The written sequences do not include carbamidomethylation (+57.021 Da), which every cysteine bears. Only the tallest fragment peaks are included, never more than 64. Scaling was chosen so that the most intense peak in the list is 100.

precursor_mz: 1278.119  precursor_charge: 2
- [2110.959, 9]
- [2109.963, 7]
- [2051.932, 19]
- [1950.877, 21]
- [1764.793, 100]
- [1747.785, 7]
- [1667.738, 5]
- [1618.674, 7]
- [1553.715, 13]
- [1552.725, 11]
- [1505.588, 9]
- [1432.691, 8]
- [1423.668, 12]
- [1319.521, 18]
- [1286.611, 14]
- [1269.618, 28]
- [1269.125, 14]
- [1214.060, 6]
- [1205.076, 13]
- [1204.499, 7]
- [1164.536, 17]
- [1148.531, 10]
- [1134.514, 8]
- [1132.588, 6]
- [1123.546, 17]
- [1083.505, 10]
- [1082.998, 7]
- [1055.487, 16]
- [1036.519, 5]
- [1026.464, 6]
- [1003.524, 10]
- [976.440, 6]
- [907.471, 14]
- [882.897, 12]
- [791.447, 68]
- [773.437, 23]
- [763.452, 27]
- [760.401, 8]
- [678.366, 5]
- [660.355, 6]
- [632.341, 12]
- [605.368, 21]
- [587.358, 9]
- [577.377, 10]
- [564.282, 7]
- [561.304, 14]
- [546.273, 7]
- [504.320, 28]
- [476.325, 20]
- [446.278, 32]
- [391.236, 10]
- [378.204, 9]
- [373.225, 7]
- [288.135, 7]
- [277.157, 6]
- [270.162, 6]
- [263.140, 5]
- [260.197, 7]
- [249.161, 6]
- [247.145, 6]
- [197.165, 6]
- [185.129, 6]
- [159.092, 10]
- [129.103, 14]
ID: KVYITWPDEHYSEFQADWLK, very strong
Elemental formula: C122H167N27O34 | Backbone bonds with an ion: 19 of 19 | Protein match: Gamma-butyrobetaine dioxygenase (BBOX1, O75936) | Residues: 73-92 | Protein's organism: Homo sapiens | Precursor neutral mass: 2554.223 Da | Order not shown by the fragments: none
Peaks accounted for: 260.197 [y2], 446.278 [y3], 561.304 [y4], 632.341 [y5], 760.401 [y6], 907.471 [y7], 1036.519 [y8], 1123.546 [y9], 1286.611 [y10], 1423.668 [y11], 1552.725 [y12], 1667.738 [y13], 1764.793 [y14], 882.897 [y14²⁺], 1950.877 [y15], 2051.932 [y16], 1026.464 [y16²⁺], 1082.998 [y17²⁺], 1164.536 [y18²⁺], 1214.060 [y19²⁺], 391.236 [b3], 504.320 [b4], 605.368 [b5], 791.447 [b6], 1003.524 [b8], 1269.618 [b10], 1432.691 [b11], 2109.963 [b17], 1055.487 [b17²⁺], 1148.531 [b18²⁺], 1205.076 [b19²⁺], 129.103 [y1-H2O], 1747.785 [y14-NH3], 373.225 [b3-H2O], 587.358 [b5-H2O], 773.437 [b6-H2O], 476.325 [a4], 577.377 [a5], 763.452 [a6], 1269.125 [precursor-H2O²⁺], 249.161 [internal YI-CO], 263.140 [internal VY], 277.157 [internal YI], 288.135 [internal TW], 378.204 [internal YIT], 564.282 [internal YITW], 159.092 [immonium W], 1083.505 [y17²⁺ 13C], 1553.715 [y12 13C], 2110.959 [b17 13C]

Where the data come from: The biological source of the sample is Homo sapiens. Peptides were produced with trypsin as the protease. Ions fragmented via HCD.